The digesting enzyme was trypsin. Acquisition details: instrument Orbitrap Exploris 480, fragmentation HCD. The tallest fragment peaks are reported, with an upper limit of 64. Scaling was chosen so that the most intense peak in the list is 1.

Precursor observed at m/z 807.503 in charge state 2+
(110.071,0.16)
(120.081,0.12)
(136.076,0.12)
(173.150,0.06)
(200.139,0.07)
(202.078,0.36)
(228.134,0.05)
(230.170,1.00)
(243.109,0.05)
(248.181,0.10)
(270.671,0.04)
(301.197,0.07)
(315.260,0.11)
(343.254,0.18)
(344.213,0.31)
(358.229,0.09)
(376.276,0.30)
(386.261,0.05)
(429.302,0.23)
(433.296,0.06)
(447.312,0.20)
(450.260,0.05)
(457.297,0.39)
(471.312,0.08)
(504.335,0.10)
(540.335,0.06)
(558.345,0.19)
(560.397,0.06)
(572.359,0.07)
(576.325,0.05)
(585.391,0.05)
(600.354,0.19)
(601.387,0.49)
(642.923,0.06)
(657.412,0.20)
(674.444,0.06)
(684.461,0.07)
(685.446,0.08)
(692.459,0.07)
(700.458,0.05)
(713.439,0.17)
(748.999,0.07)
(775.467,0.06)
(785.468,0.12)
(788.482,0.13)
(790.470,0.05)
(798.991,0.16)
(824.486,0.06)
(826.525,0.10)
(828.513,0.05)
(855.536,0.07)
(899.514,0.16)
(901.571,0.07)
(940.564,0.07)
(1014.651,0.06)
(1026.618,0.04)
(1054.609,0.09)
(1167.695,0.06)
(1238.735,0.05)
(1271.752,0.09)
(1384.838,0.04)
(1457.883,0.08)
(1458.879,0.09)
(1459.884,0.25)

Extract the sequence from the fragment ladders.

The uncharged mass of the precursor at m/z 807.503 (2+) is 1612.991 Da.

y series, reading in from the C-terminus, initial value water plus a proton (19.018):
y1 376.276: +357.258 = K(+229.16)
y2 447.312: +71.036 = A
y3 560.397: +113.085 = L/I
y4 674.444: +114.047 = N
y5 788.482: +114.038 = N
y6 901.571: +113.089 = L/I
y7 1014.651: +113.080 = L/I
y9 1271.752: +257.101 = maybe A + W, or C(+57.02) + P, or E + Q; order not shown
Whole peptide (MH+) minus the last y ion: 342.25 = L/I with the terminal +229.16

b ions in order from the N-terminus, measured from a proton (1.007):
b1 343.254: +342.247 = L/I with the terminal +229.16
b2 471.312: +128.058 = Q
b3 600.354: +129.042 = E
b4 713.439: +113.085 = L/I
b5 826.525: +113.086 = L/I
b6 940.564: +114.039 = N
b7 1054.609: +114.045 = N
b8 1167.695: +113.086 = L/I
b9 1238.735: +71.040 = A
Remainder from the last b ion to MH+ minus water: 357.25 = K(+229.16)

The spectrum matches [TMT6plex]-IQELINNIAK[TMT6plex], whose calculated mass is 1612.992 Da. The mass differences alone cannot distinguish L from I.

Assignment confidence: firm, 99%
Ion assignments:
y1 376.28
y2 447.31
y3 560.40
y4 674.44
y5 788.48
y6 901.57
y7 1014.65
y9 1271.75
b1 343.25
b2 471.31
b3 600.35
b4 713.44
b5 826.53
b6 940.56
b7 1054.61
b8 1167.70
b9 1238.74
y2-H2O 429.30
y4-NH3 657.41
a1 315.26
a4 685.45
a7 1026.62
prec-NH3++ 798.99
tag ion 230.17